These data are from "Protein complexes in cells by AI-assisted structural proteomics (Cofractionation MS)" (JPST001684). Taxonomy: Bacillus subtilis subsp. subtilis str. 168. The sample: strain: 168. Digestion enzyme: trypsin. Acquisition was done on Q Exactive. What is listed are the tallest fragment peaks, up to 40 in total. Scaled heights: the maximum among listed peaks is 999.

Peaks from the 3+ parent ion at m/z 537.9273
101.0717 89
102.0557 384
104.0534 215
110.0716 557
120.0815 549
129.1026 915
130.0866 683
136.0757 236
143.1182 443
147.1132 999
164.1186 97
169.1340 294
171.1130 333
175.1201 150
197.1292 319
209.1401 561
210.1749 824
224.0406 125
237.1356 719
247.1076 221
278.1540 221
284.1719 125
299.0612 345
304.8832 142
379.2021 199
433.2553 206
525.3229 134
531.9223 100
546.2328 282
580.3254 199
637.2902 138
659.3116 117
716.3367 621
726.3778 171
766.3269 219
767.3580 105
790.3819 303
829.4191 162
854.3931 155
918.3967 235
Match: QYDRLGLEEETMK (probable)
PTMs: none
Molecular formula: C68H110N18O25S
Intensity explained: 43%
Backbone bonds with an ion: 5 of 12
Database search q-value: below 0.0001
Protein match: HPr kinase/phosphorylase (hprK, O34483)
Taxon: Bacillus subtilis
Observed mass: 1610.760 Da
Stretches of unproven order: Q1-L7
Fragment ions: y1 at 147.11 | y2 at 278.15 | y3 at 379.20 | y5 at 637.29 | y6 at 766.33 | y1-H2O at 129.10 | y1-NH3 at 130.09 | b4-NH3 at 546.23 | b5-NH3 at 659.31 | b6-NH3 at 716.34 | b7-NH3 at 829.42 | a1 at 101.07 | prec-H2O+++ at 531.92 | Imm-E at 102.06 | Imm-M at 104.05 | Imm-Y at 136.08